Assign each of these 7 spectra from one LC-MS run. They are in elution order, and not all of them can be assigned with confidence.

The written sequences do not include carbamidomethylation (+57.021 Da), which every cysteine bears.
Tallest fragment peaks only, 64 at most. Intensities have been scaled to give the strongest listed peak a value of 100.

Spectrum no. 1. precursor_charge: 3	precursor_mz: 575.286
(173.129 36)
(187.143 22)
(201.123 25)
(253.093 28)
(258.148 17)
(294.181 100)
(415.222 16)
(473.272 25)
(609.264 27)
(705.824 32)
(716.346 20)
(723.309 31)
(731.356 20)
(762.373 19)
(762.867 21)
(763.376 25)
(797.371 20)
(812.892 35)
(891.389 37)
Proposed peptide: VTLNKDEKEEEDFK
How sure: probable, 90%
PTMs: none
Residues the ladder does not order: N4-D12, F13-K14
Interpreted peaks:
y2 +FK	294.181
y11(2+)	705.824
y12(2+) +L	762.373
y13(2+) +T	812.892
b2 +VT	201.123
a2	173.129
int EK	258.148
Probable second peptide in the scan: DHIENNICEEPTQK (3+, m/z 576.26): b2 253.093, y4 473.272, b5 609.264, b6 723.309, y6 731.356, y7 891.389

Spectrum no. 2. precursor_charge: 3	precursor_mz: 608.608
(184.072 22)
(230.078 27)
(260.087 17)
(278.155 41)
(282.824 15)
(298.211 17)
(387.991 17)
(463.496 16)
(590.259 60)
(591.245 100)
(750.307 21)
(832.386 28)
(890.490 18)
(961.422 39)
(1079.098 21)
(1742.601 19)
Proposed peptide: NDDNKYIEDNNNIDK
How sure: probable, 90%
PTMs: none
Residues the ladder does not order: N1-D2, D3-Y6, D9-K15
Interpreted peaks:
y7	832.386
y8 +E	961.422
b2 +ND	230.078
b6	750.307

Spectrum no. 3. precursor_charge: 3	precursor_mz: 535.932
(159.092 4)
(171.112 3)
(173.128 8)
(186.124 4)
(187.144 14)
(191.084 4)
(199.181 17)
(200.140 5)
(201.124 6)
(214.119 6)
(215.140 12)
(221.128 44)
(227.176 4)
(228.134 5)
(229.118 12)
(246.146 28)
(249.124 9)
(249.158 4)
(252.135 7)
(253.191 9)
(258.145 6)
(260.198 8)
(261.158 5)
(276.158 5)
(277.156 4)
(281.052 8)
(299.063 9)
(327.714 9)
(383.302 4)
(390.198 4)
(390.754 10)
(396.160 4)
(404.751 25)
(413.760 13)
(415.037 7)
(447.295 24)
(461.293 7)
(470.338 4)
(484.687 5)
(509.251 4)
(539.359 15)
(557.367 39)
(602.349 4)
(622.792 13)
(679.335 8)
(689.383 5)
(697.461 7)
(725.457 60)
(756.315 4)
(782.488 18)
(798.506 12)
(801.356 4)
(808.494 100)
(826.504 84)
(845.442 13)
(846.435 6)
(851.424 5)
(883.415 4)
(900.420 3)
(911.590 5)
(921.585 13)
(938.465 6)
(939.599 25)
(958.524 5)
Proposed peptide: TFLSDESHSLVNEK
How sure: probable, 90%
PTMs: none
Residues the ladder does not order: T1-F2, S4-H8, L10-V11, E13-K14
Interpreted peaks:
y2 +EK	276.158
y3 +N	390.198
y5 +LV	602.349
y6 +S	689.383
y11(2+)	622.792
y12(2+) +L	679.335
b2 +TF	249.124
y2-H2O	258.145
a2	221.128

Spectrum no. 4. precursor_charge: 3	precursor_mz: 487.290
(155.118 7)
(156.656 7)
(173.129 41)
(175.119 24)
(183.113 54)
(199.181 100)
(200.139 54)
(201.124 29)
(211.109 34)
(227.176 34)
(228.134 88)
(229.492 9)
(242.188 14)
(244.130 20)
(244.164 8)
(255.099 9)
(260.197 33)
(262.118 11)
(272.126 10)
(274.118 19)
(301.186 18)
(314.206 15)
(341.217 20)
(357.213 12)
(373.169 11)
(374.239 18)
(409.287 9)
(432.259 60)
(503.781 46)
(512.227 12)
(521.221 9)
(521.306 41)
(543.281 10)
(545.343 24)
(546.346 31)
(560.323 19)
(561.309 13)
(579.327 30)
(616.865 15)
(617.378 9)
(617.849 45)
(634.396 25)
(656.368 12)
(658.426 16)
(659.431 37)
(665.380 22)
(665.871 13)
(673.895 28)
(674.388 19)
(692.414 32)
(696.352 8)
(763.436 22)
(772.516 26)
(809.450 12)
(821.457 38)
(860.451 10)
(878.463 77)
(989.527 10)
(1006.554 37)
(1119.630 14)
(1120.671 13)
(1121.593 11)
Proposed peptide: LNLLKDELFNLK
How sure: secure, 99%
PTMs: none
Residues the ladder does not order: L11-K12
Interpreted peaks:
y2 +LK	260.197
y3 +N	374.239
y4 +F	521.306
y5 +L	634.396
y6 +E	763.436
y7 +D	878.463
y8 +K	1006.554
y8(2+)	503.781
y9 +L	1119.630
y9(2+)	560.323
y10(2+) +L	616.865
y11(2+) +N	673.895
b2 +LN	228.134
b3 +L	341.217
y2-H2O	242.188
y3-NH3	357.213
y7-H2O	860.451
y8-NH3	989.527
y11-NH3(2+)	665.380
b2-NH3	211.109
b7-NH3	809.450
a2	200.139
int LL-CO	199.181
int LL	227.176
int KD	244.130
int FN	262.118
int KDE	373.169
Probable second peptide in the scan: SLILLGSLR (2+, m/z 486.32): y1 175.119, b2 201.124, b3 314.206, y4 432.259, y5 545.343, y6 658.426

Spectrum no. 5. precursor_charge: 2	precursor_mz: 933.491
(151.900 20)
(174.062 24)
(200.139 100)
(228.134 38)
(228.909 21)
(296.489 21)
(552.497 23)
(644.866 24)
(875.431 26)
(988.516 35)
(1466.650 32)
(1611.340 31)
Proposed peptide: NILSSSYLLSSPFYFK
How sure: uncertain, 60%
Interpreted peaks:
y7	875.431
y8 +L	988.516
b2 +NI	228.134
a2	200.139

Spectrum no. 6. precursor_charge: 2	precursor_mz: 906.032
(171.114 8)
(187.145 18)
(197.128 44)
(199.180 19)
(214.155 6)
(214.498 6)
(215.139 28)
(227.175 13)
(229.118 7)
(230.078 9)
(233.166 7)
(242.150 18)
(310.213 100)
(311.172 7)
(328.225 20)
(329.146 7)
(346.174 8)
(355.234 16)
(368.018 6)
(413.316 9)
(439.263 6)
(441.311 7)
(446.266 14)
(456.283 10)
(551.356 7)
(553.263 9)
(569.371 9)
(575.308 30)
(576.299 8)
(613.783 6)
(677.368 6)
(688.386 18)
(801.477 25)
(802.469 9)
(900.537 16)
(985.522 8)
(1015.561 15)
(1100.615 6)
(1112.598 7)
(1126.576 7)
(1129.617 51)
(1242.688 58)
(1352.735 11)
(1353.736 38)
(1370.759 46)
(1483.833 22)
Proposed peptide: ITLIQLNDVLIEEGIK
How sure: secure, 99%
PTMs: none
Residues the ladder does not order: I1-T2, E13-K16
Interpreted peaks:
y4	446.266
y5 +E	575.308
y6 +I	688.386
y7 +L	801.477
y8 +V	900.537
y9 +D	1015.561
y10 +N	1129.617
y11 +L	1242.688
y12 +Q	1370.759
y13 +I	1483.833
b2 +IT	215.139
b3 +L	328.225
b4 +I	441.311
b5 +Q	569.371
y10-NH3	1112.598
y12-H2O	1352.735
y12-NH3	1353.736
y12-NH3(2+)	677.368
b2-H2O	197.128
b3-H2O	310.213
b5-H2O	551.356
a2	187.145
a4	413.316
int GI	171.114
int LI-CO	199.180
int IQ-CO	214.155
int LI	227.175
int ND	230.078
int IQ	242.150
int NDV	329.146
int LIQ	355.234
int TLIQ	456.283

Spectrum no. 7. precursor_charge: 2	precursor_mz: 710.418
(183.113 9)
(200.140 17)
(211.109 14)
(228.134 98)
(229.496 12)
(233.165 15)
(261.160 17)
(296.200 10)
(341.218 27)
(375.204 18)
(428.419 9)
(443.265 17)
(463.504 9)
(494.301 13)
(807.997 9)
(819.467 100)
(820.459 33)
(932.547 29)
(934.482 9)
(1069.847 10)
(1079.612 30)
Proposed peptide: INIFLPIDSFLK
How sure: probable, 90%
PTMs: none
Residues the ladder does not order: I1-N2, P6-D8, S9-K12
Interpreted peaks:
y4	494.301
y7 +PID	819.467
y8 +L	932.547
y9 +F	1079.612
b2 +IN	228.134
b3 +I	341.218
b2-NH3	211.109
a2	200.140
int IF-CO	233.165
int IF	261.160
int NIF	375.204

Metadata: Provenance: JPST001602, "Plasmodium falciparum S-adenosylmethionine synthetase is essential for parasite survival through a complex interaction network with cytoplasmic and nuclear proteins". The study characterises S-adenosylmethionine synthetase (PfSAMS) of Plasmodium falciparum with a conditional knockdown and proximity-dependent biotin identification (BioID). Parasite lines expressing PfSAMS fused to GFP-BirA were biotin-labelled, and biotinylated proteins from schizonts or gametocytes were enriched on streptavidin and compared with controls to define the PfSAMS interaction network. Enzyme used for proteolysis: trypsin. For these spectra the fragmentation method was HCD.